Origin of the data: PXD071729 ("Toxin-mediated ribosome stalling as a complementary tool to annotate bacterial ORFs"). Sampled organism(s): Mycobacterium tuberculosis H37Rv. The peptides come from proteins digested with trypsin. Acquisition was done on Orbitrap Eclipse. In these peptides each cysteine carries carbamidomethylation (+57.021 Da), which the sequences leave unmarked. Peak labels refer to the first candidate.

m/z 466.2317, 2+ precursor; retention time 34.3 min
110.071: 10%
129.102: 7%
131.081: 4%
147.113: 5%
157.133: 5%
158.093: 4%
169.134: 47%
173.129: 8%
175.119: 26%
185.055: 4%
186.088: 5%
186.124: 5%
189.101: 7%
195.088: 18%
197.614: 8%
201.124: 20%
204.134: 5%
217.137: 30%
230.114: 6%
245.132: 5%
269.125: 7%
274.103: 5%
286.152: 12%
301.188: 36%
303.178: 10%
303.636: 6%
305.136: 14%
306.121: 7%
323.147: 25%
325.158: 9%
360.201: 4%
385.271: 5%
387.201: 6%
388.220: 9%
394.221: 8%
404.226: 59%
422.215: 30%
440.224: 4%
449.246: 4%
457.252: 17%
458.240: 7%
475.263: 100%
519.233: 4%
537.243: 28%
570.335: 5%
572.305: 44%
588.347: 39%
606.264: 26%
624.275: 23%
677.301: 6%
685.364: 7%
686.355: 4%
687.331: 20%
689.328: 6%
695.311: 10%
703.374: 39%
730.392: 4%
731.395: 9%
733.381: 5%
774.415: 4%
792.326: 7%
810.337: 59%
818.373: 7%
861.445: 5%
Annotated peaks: {"572.305": "y6", "301.188": "y3", "217.137": "a2", "687.331": "y7", "388.220": "y4", "129.102": "y1-H2O", "818.373": "y8", "245.132": "b2", "147.113": "y1", "186.124": "y2-H2O", "204.134": "y2"}
Best match: LMDPSSPGK
Estimated confidence: secure
Other possibilities: none found
Chemical formula: C39H66N10O14S
Theoretical neutral mass: 930.4481 Da
Precursor error: +0.8 ppm
Matched intensity: 18%
From protein: Sulfur carrier protein CysO (cysO, P9WP33)
Position in protein: 46-54
Taxon: Mycobacterium tuberculosis
Precursor neutral mass: 930.449 Da
Likely co-fragmented peptide: HGQVDSADLATQR (3+, m/z 466.56): y1 175.119, b2 195.088, y2 303.178, b3 323.147, y3 404.226, b4 422.215, y4 475.263, b5 537.243, y5 588.347, b6 624.275, b7 695.311, y6 703.374, y7 774.415, b8 810.337, y8 861.445